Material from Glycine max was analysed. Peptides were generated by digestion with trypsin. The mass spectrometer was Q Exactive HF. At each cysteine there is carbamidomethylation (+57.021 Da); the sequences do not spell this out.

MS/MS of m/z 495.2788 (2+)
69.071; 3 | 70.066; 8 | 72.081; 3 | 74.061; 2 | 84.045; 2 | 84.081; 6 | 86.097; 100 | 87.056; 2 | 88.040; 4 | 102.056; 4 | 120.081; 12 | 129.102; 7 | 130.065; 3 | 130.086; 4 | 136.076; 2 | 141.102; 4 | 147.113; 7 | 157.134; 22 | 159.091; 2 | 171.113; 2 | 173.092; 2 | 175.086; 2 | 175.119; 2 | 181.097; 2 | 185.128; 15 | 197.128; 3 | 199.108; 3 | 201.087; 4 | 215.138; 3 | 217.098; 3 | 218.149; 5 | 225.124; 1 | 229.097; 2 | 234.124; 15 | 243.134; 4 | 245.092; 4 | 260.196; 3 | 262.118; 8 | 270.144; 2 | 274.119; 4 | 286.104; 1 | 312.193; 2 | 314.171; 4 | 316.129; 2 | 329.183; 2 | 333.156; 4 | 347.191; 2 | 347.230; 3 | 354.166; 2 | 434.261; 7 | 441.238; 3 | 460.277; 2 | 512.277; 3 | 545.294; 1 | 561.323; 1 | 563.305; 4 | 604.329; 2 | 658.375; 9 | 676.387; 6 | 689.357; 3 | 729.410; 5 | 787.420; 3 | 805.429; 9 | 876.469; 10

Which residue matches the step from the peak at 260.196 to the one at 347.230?
The gap is 87.034, which matches serine (S), residue mass 87.032.

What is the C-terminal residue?
Lysine, K.

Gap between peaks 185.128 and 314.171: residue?
Difference 129.043, in line with glutamate (E) (residue mass 129.043).

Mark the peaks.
[(86.10, "Imm-L/I"), (157.13, "a2"), (185.13, "b2"), (876.47, "y8"), (805.43, "y7"), (658.38, "y6-H2O"), (147.11, "y1"), (129.10, "y1-H2O"), (434.26, "y4"), (676.39, "y6"), (84.08, "Imm-K-NH3"), (314.17, "b3"), (201.09, "int(AE)"), (130.09, "y1-NH3"), (563.31, "y5"), (102.06, "Imm-E"), (243.13, "int(EL)"), (260.20, "y2"), (347.23, "y3"), (787.42, "y7-H2O"), (215.14, "int(EL-CO)"), (84.05, "Imm-E-H2O"), (173.09, "int(AE-CO)"), (225.12, "int(EL-H2O)"), (545.29, "y5-H2O")]

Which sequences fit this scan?
IAELESSLK
Estimated probability: 99%

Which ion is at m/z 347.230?
The annotation at m/z 347.230 is y3, which stands for the last 3 residues (SLK), charge 1+.

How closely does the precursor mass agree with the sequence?
Calculated m/z 495.2793 implies an error of -1.0 ppm.

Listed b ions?
b2 and b3.